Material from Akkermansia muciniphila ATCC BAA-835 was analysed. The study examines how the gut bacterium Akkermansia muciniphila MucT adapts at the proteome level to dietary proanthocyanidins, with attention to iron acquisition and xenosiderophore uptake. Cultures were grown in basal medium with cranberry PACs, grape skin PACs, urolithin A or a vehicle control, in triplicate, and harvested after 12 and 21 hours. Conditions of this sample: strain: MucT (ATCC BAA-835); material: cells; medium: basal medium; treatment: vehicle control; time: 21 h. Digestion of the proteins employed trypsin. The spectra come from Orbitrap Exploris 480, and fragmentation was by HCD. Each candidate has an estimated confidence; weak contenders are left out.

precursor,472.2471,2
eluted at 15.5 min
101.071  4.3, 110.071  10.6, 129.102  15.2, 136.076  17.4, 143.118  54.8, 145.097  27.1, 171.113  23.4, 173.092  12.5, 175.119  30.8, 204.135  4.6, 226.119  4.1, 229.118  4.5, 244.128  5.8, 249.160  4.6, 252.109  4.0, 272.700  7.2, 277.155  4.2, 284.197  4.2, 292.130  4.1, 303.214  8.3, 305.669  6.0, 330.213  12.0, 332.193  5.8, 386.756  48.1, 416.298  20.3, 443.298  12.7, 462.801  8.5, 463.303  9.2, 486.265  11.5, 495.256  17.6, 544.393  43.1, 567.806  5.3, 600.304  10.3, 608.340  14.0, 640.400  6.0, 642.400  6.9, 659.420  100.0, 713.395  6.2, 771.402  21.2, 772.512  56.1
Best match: TAYLYQGK
ID confidence: almost certain, 99%
Modifications: none | Molecular formula: C44H66N10O13 | Theoretical neutral mass: 942.4811 Da | Mass error: -1.5 ppm | Share of listed intensity explained: 21% | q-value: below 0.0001 | Observed mass: 942.480 Da | Residues the ladder does not order: T1-A2, G7-K8
Peak labels: 145.097 [a2]; 771.402 [y6]; 495.256 [y4]; 136.076 [Y immonium]; 129.102 [y1-H2O]; 608.340 [y5]; 173.092 [b2]; 332.193 [y3]; 204.135 [y2]; 101.071 [Q immonium]
Likely co-fragmented peptide: GLIDKLKR [z=2] - 171.113 [b2]; 175.119 [y1]; 284.197 [b3]; 303.214 [y2]; 416.298 [y3]; 544.393 [y4]; 640.400 [b6]; 659.420 [y5]